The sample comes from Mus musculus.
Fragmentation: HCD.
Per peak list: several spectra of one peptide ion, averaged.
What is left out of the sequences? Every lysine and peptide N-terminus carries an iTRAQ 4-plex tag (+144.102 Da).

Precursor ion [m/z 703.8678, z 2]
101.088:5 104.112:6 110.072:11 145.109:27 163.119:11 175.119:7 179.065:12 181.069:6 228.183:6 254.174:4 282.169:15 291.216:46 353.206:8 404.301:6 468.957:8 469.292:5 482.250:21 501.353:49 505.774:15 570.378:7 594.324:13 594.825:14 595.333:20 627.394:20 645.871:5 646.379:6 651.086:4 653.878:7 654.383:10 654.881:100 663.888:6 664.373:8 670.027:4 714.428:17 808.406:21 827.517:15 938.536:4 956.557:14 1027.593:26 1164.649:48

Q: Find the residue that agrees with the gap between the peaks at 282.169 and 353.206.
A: The interval measures 71.037 and matches alanine (A), residue mass 71.037.

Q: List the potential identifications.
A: HAELSGS[Phospho]PLK
Conf.: 0.99
Alternative assignments: none in contention

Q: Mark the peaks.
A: 110.072 = imm. H; 145.109 = intact tag; 254.174 = a1; 282.169 = b1; 291.216 = y1; 353.206 = b2; 404.301 = y2; 482.250 = b3; 501.353 = y3; 570.378 = y4-H3PO4; 595.333 = b4; 627.394 = y5-H3PO4; 654.881 = p-H3PO4++; 714.428 = y6-H3PO4; 808.406 = b7-H3PO4; 827.517 = y7-H3PO4; 956.557 = y8-H3PO4; 1027.593 = y9-H3PO4

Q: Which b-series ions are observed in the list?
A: b1, b2, b3 and b4.

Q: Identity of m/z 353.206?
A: The signal at m/z 353.206 is annotated b2: the first 2 residues (HA), charge 1+.

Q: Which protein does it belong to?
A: Metastasis-associated protein MTA3 (Mta3, Q924K8), residues 510 to 519.

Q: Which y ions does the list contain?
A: y1, y2 and y3.